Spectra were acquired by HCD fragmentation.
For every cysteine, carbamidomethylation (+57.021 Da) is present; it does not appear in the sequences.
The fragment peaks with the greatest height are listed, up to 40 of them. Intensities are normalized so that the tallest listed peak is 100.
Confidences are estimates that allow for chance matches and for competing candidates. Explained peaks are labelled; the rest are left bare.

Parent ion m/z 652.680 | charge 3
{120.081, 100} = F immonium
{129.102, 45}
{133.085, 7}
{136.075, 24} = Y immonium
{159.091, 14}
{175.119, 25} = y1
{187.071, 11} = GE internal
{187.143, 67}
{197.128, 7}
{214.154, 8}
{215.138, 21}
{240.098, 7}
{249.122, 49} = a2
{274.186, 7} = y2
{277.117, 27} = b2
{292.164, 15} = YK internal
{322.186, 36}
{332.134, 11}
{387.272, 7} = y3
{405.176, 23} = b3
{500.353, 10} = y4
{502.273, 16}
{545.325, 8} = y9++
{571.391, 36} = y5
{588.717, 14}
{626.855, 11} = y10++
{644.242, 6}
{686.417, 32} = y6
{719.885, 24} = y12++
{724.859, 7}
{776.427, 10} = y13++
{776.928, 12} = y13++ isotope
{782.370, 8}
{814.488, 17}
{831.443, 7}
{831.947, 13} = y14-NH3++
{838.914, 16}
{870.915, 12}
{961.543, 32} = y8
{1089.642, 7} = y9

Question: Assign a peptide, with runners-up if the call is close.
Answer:
* FEQLGEYKFQN(deam)ALLVR: high

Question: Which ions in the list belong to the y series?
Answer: y1, y2, y3, y4, y5, y6, y8, y9, y10, y12 and y13.

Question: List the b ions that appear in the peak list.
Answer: b2 and b3.